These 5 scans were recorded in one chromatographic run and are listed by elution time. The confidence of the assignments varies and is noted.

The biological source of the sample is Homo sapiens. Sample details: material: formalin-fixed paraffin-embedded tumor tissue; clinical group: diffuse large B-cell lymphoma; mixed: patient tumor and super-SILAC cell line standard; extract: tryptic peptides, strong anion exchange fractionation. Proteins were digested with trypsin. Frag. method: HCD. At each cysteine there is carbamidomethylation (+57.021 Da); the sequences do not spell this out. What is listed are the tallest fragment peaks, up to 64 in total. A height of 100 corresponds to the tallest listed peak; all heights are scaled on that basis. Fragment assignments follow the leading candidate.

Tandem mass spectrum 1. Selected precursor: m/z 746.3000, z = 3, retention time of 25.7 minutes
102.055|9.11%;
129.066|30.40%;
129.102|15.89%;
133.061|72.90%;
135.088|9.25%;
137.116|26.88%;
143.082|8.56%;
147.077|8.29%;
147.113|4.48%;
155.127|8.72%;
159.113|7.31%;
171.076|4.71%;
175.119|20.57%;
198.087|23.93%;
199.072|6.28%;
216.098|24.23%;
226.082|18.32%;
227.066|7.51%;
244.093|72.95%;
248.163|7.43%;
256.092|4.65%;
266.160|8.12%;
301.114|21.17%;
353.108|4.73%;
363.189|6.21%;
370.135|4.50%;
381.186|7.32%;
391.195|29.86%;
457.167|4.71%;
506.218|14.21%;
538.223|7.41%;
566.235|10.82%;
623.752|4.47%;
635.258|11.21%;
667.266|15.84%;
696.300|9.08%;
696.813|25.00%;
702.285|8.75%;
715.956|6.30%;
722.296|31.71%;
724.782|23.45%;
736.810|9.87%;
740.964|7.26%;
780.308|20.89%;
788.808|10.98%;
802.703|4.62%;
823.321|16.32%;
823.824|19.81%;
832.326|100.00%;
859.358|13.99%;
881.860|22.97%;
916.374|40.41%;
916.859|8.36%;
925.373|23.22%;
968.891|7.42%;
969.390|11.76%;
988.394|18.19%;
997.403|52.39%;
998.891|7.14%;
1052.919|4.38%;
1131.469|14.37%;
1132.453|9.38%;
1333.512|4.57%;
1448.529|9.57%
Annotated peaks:
* 175.119 = y1 +R
* 391.195 = y3 +SE
* 506.218 = y4 +D
* 635.258 = y5 +E
* 722.296 = y6 +S
* 859.358 = y7 +H
* 916.374 = y8 +G
* 1131.469 = y10 +SQ
* 566.235 = y10 2+
* 623.752 = y11 2+ +D
* 1333.512 = y12 +S
* 667.266 = y12 2+
* 724.782 = y13 2+ +D
* 788.808 = y14 2+ +Q
* 832.326 = y15 2+ +S
* 881.860 = y16 2+ +V
* 925.373 = y17 2+ +S
* 968.891 = y18 2+ +S
* 997.403 = y19 2+ +G
* 244.093 = b2 +N(+0.98)Q
* 301.114 = b3 +G
* 823.321 = y15-H2O 2+
* 823.824 = y15-NH3 2+
* 916.859 = y17-NH3 2+
* 988.394 = y19-H2O 2+
* 1052.919 = y20-NH3 2+
* 226.082 = b2-H2O
* 227.066 = b2-NH3
* 370.135 = b4-H2O
* 457.167 = b5-H2O
* 216.098 = a2
* 102.055 = E immonium
* 969.390 = y18 2+ isotope
Peptide candidates:
- N(+0.98)QGSSVSQDSDSQGHSEDSER (0.80)
- NQ(+0.98)GSSVSQDSDSQGHSEDSER (0.15)
The peaks do not settle the modification site.
Protein's organism: Homo sapiens

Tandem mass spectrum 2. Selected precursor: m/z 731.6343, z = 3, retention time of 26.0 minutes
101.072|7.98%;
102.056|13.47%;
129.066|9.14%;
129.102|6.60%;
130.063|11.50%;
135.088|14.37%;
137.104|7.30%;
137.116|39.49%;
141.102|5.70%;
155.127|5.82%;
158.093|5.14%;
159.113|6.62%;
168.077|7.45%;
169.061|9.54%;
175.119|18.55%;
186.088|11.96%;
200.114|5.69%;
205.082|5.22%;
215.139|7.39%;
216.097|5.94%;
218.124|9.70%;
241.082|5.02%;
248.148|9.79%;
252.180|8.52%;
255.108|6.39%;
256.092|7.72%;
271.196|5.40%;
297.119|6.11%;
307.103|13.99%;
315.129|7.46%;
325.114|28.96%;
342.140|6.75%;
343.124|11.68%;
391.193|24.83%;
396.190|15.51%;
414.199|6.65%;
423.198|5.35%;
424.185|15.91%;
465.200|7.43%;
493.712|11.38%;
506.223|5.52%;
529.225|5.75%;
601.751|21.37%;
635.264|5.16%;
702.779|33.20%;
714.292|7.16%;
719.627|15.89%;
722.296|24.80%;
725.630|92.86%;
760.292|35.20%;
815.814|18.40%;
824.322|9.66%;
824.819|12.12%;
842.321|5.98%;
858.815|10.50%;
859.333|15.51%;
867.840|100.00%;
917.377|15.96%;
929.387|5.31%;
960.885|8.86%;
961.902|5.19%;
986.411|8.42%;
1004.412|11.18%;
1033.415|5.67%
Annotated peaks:
* 175.119 = y1 +R
* 391.193 = y3 +SE
* 506.223 = y4 +D
* 635.264 = y5 +E
* 722.296 = y6 +S
* 824.322 = y14 2+
* 867.840 = y15 2+ +S
* 917.377 = y16 2+ +V
* 960.885 = y17 2+ +S
* 1004.412 = y18 2+ +S
* 186.088 = b2 +QG
* 842.321 = y7-NH3
* 815.814 = y14-NH3 2+
* 859.333 = y15-NH3 2+
* 168.077 = b2-H2O
* 169.061 = b2-NH3
* 255.108 = b3-H2O
* 256.092 = b3-NH3
* 342.140 = b4-H2O
* 343.124 = b4-NH3
* 529.225 = b6-NH3
* 929.387 = b9-NH3
* 465.200 = b9-NH3 2+
* 101.072 = a1
* 158.093 = a2
* 725.630 = precursor-H2O 3+
* 102.056 = E immonium
* 824.819 = y14 2+ isotope
Peptide candidates:
- QGSSVSQ(+0.98)DRDSEGHSEDSER (0.98)
Backbone bonds with an ion: 10 of 19
Protein's organism: Homo sapiens

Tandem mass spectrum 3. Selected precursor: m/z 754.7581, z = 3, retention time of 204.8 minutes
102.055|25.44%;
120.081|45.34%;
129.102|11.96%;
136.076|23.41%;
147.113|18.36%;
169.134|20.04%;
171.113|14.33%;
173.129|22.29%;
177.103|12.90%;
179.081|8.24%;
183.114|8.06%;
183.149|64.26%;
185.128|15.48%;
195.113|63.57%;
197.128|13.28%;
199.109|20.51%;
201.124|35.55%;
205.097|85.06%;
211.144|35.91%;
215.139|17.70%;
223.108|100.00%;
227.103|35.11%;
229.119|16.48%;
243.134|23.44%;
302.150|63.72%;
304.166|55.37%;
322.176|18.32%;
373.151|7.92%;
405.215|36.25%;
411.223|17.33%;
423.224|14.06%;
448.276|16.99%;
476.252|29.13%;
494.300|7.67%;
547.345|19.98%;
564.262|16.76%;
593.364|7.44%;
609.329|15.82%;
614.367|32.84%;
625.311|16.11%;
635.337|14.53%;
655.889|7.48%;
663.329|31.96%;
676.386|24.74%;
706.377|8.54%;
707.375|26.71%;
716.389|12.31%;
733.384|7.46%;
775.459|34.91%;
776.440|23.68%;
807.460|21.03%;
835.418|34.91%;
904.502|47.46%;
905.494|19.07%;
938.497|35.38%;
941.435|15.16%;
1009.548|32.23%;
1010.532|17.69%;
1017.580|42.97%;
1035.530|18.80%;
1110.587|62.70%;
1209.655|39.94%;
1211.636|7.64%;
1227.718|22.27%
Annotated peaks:
* 147.113 = y1 +K
* 448.276 = y4 +TLS
* 547.345 = y5 +V
* 676.386 = y6 +E
* 775.459 = y7 +V
* 904.502 = y8 +E
* 1017.580 = y9 +L
* 1227.718 = y11 +PI
* 614.367 = y11 2+
* 201.124 = b2 +LS
* 625.311 = b6
* 1035.530 = b10
* 129.102 = y1-H2O
* 183.114 = b2-H2O
* 173.129 = a2
* 411.223 = internal PLAE
* 635.337 = internal PEPTPL
* 102.055 = E immonium
Peptide candidates:
- LSPEPTPLAEPILEVEVTLSK (0.99)
Backbone bonds with an ion: 10 of 20
Protein's organism: Homo sapiens

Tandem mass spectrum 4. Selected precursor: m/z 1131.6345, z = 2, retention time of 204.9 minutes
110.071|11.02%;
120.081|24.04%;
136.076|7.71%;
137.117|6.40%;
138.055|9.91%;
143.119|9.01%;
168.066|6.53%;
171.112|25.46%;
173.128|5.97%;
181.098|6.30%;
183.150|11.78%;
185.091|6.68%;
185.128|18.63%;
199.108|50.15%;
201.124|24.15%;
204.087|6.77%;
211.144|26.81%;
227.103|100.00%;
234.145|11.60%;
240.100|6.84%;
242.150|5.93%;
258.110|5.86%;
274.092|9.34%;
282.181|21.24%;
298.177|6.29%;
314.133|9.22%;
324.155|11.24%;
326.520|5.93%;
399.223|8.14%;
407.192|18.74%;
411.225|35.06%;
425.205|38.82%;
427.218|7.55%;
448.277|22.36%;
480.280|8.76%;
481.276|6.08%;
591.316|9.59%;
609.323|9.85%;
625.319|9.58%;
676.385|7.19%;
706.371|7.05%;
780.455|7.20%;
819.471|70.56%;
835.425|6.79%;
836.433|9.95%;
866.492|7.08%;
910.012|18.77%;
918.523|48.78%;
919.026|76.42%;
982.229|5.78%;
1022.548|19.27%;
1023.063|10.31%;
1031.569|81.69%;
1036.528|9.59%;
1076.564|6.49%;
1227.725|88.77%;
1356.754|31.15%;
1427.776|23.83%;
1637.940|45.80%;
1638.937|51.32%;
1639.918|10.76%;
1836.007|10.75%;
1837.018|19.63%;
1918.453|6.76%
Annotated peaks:
* 234.145 = y2 +SK
* 448.277 = y4 +TL
* 676.385 = y6 +EV
* 1227.725 = y11
* 1356.754 = y12 +E
* 1637.940 = y15 +PLA
* 819.471 = y15 2+
* 918.523 = y17 2+ +PT
* 1031.569 = y19 2+ +PE
* 201.124 = b2 +LS
* 298.177 = b3 +P
* 427.218 = b4 +E
* 625.319 = b6 +PT
* 910.012 = y17-NH3 2+
* 1023.063 = y19-NH3 2+
* 173.128 = a2
* 399.223 = a4
* 171.112 = internal PT-CO
* 181.098 = internal PT-H2O
* 183.150 = internal PL-CO
* 185.091 = internal SP
* 185.128 = internal LA
* 199.108 = internal PT
* 211.144 = internal PL
* 227.103 = internal PE
* 282.181 = internal PLA
* 314.133 = internal SPE
* 324.155 = internal PEP
* 411.225 = internal PLAE
* 425.205 = internal PEPT
* 480.280 = internal PTPLA
* 609.323 = internal PTPLAE
* 919.026 = y17 2+ isotope
* 1638.937 = y15 isotope
Peptide candidates:
- LSPEPTPLAEPILEVEVTLSK (0.99)
Backbone bonds with an ion: 9 of 20
Protein's organism: Homo sapiens

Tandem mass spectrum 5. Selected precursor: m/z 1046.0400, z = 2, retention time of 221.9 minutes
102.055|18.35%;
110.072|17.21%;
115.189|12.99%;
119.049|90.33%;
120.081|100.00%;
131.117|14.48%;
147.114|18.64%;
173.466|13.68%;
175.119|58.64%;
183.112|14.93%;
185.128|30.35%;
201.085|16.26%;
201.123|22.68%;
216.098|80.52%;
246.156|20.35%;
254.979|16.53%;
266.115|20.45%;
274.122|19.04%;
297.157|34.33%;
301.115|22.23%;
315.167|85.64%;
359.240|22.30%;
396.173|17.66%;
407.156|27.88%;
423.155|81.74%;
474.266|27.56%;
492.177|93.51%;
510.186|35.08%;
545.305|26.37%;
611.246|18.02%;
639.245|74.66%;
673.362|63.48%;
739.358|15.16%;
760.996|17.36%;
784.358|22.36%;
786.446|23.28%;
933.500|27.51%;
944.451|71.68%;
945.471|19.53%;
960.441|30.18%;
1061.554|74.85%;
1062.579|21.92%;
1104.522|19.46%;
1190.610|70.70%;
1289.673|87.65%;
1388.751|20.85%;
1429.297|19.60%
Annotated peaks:
* 175.119 = y1 +R
* 246.156 = y2 +A
* 359.240 = y3 +L
* 474.266 = y4 +D
* 545.305 = y5 +A
* 673.362 = y6 +Q
* 786.446 = y7 +L
* 1190.610 = y10 +EQF
* 1289.673 = y11 +V
* 1388.751 = y12 +V
* 216.098 = b2 +NT
* 315.167 = b3 +V
* 297.157 = b3-H2O
* 784.358 = b7-NH3
* 183.112 = internal TV-H2O
* 185.128 = internal LA
* 201.123 = internal TV
* 274.122 = internal LC
* 102.055 = E immonium
* 120.081 = F immonium
Peptide candidates:
- NTVLCNVVEQFLQADLAR picked at isotope +1 (0.90)
Backbone bonds with an ion: 12 of 17
Protein's organism: Homo sapiens